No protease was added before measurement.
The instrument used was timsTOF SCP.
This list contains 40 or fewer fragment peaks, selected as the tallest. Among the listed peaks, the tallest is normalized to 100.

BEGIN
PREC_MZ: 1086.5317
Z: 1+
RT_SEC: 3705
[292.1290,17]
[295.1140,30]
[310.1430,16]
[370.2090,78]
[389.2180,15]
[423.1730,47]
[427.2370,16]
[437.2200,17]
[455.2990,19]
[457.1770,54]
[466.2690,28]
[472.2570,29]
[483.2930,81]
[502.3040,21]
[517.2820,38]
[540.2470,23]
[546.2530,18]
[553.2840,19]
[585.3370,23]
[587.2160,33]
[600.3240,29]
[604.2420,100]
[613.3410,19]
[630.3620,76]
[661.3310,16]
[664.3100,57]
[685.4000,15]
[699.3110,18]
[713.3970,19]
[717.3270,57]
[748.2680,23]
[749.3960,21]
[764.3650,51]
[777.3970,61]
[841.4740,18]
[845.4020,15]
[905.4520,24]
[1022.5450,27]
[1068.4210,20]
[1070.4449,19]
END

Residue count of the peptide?
Peptide length = 9 residues.

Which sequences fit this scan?
GLAQIFM[Oxidation]QY (prob. 99%)

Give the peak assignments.
ion	m/z
y4	604.2420
b5	483.2930
b4	370.2090
b6	630.3620
b7	777.3970
y5	717.3270
y3	457.1770
internal-FM[Oxidation]Q	423.1730
y4-NH3	587.2160
internal-FM[Oxidation]	295.1140
b5-NH3	466.2690
precursor-CH4SO	1022.5450
b8	905.4520
y4-CH4SO	540.2470
a7	749.3960
b7-CH4SO	713.3970
a5	455.2990
b6-NH3	613.3410
y2-H2O	292.1290
y2	310.1430
internal-QIF	389.2180

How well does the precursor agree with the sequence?
The expected m/z is 1086.5288, making the error +2.6 ppm.